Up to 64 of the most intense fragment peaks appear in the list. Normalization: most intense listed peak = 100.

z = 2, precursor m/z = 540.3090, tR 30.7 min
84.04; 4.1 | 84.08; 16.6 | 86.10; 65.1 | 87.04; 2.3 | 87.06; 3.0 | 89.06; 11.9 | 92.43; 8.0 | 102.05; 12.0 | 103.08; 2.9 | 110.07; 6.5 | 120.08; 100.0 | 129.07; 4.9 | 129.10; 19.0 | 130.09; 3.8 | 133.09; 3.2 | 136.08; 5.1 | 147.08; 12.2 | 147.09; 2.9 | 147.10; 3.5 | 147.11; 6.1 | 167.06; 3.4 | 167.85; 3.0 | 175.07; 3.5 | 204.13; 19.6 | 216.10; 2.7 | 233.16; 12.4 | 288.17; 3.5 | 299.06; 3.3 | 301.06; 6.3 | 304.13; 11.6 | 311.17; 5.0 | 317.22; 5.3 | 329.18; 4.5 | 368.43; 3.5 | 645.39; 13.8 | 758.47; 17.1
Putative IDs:
1. SSFINTLLGK (prob. 0.99)
Formula: C49H82N12O15
Theoretical neutral mass: 1078.6023 Da
Intensity explained: 75%
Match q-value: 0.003
Protein's organism: Helicobacter pylori
Precursor neutral mass: 1078.603 Da
Peak annotations:
- 84.08: K-NH3 immonium
- 86.10: L/I immonium
- 87.06: N immonium
- 120.08: F immonium
- 129.10: y1-H2O
- 130.09: y1-NH3
- 147.08: a2
- 147.11: y1
- 175.07: b2
- 204.13: y2
- 216.10: int. NT
- 304.13: b3-H2O
- 311.17: int. INT-H2O
- 317.22: y3
- 329.18: int. INT
- 645.39: y6
- 758.47: y7

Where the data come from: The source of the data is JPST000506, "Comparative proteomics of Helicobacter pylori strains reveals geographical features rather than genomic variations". Sample conditions: organism: Helicobacter pylori. The proteins were cleaved with trypsin.